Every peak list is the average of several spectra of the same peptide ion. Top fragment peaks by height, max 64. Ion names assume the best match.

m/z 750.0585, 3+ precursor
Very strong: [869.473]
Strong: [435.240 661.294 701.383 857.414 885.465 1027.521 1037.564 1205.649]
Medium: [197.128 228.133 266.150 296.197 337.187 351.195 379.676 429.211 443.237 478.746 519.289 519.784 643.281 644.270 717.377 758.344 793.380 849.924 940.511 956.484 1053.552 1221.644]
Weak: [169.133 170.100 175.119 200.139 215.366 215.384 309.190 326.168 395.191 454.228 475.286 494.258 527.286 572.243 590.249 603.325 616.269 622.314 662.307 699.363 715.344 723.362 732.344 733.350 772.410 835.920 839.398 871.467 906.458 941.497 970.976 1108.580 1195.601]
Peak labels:
internal PV-CO 169.133
internal PV 197.128
internal VQ-CO 200.139
internal VQ 228.133
internal PAP 266.150
internal PVV 296.197
internal PEV 326.168
internal APAP 337.187
y6++ 351.195
internal PAPE 395.191
y8++ 435.240
internal PEVQ 454.228
y4 475.286
internal PAPEV 494.258
y10++ 519.289
y10++ isotope 519.784
b6-H2O 572.243
internal PAPEVQ 622.314
b7-H2O 643.281
b7-NH3 644.270
b7 661.294
b7 isotope 662.307
y6 701.383
b8 758.344
b9-H2O 839.398
b9 857.414
y8 869.473
y9 940.511
b10 956.484
b11 1027.521
y10 1037.564
y12 1221.644
Peptide call: FGQGEAAPVVAP(ox)APAPAPEVQTK
Probability: 90%
Close rivals: FGQGEAAPVVAPAP(ox)APAPEVQTK (prob. 10%)
The doubt is over which residue is modified.
From protein: Outer membrane protein A (ompA, P0A910) | Stretches of unproven order: F1-A7, P12-A13, P16-A17, P18-E19, V20-K23

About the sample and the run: In terms of species, the sample is from Escherichia coli. Fragmentation used: HCD.